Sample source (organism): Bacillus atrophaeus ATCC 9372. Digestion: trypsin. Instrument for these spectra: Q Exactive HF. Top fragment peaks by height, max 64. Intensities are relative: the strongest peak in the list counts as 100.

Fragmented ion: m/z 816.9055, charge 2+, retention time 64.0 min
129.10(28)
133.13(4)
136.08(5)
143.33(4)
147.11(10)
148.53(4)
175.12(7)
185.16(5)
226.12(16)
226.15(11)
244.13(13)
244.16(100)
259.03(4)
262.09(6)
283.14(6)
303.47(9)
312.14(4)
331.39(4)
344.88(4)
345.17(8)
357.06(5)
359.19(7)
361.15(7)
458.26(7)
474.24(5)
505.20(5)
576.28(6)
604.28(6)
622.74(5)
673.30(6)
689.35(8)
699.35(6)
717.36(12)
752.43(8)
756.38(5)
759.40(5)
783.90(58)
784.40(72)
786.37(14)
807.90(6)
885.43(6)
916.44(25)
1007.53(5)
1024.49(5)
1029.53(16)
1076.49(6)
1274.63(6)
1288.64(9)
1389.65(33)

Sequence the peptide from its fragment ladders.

Precursor: m/z 816.9055; charge: 2+; neutral mass: 1631.796 Da.

Beginning at water plus a proton (19.018), read the y ions from the C-terminus:
y1 147.11: +128.09 = K
y2 244.16: +97.05 = P
y3 359.19: +115.03 = D
y4 458.26: +99.07 = V
y? 916.44: +458.18 = an unresolved gap
y? 1029.53: +113.09 = L/I
y? 1288.64: +259.11 = perhaps C(+57.02) + V, or M + Q (order unknown)
MH+ exceeds the last y ion by 344.16, corresponding to an unresolved gap

b-ion series, N-terminus onward, starting at 1.007 (a proton):
b2 244.13: +243.12 = perhaps D + K, or R + S (order unknown)
b3 345.17: +101.04 = T
b4 505.20: +160.03 = C(+57.02)
b5 604.28: +99.08 = V
b6 717.36: +113.08 = L/I
b? 1076.49: +359.13 = an unresolved gap
b? 1274.63: +198.14 = maybe V + V
b? 1389.65: +115.02 = D
The last b ion falls 225.14 short of MH+ minus water, which corresponds to perhaps K + P (order unknown)

From b 1076.49, y 458.26 and the neutral mass: 99.06 = V

Partial sequence: <gap 243.12>TC(+57.02)VL<gap 359.13>VVDPK. Read L as L or I.

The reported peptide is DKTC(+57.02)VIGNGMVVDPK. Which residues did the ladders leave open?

DK accounts for the 243.12 gap (calc. 243.122).
GNGM accounts for the 359.13 gap (calc. 359.126).
Whole peptide: calculated 1631.801 Da, measured 1631.796.

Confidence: 99%
Labelled peaks: [(129.10, "y1-H2O+"), (147.11, "y1+"), (226.12, "b2-H2O+"), (226.15, "y2-H2O+"), (244.13, "b2+"), (244.16, "y2+"), (262.09, "internal-TC(+57.02)"), (345.17, "b3+"), (359.19, "y3+"), (361.15, "internal-TC(+57.02)V"), (458.26, "y4+"), (474.24, "internal-TC(+57.02)VI"), (505.20, "b4+"), (576.28, "a5+"), (604.28, "b5+"), (699.35, "b6-H2O+"), (717.36, "b6+"), (756.38, "b7-H2O+"), (759.40, "y14++"), (807.90, "prec-H2O++"), (916.44, "y9+"), (1029.53, "y10+"), (1076.49, "b10+"), (1274.63, "b12+"), (1288.64, "y12+"), (1389.65, "b13+")]